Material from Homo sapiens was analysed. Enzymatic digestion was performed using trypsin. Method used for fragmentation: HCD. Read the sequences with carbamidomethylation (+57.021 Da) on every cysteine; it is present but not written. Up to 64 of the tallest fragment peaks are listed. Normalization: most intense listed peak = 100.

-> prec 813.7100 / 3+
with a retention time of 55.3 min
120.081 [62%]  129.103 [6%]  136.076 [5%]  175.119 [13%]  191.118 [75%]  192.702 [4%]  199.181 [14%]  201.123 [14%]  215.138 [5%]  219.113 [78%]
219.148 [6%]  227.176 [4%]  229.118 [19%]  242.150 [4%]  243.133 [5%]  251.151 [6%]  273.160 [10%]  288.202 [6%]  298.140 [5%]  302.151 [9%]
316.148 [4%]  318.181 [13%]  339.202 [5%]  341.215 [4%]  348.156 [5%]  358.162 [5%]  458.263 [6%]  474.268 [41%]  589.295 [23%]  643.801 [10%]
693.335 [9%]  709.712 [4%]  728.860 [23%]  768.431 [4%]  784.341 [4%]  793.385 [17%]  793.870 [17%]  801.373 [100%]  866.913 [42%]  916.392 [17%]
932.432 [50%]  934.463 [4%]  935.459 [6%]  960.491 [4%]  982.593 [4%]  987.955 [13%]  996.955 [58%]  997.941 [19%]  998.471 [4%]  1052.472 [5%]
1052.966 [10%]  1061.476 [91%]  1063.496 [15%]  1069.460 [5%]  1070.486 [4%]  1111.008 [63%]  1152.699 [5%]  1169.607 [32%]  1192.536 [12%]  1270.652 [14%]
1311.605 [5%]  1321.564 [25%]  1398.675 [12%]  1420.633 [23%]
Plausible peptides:
1. AFVEEMFEAVRVDDPDDLGER	0.99
Mods: none | Formula: C105H159N27O38S | Theoretical neutral mass: 2438.1060 Da | Matched intensity: 71% | Organism: Homo sapiens
Matched peaks: [(120.081, "imm(F)"), (175.119, "y1"), (191.118, "a2"), (201.123, "internal VE-CO"), (219.113, "b2"), (229.118, "internal VE"), (318.181, "b3"), (348.156, "internal FEA"), (358.162, "internal VEE"), (474.268, "y4"), (589.295, "y5"), (643.801, "y11++"), (693.335, "y12++"), (728.860, "y13++"), (784.341, "y7-NH3"), (793.385, "y14++"), (801.373, "y7"), (866.913, "y15++"), (932.432, "y16++"), (987.955, "y17-H2O++"), (996.955, "y17++"), (1052.472, "y18-H2O++"), (1052.966, "y18-NH3++"), (1061.476, "y18++"), (1111.008, "y19++")]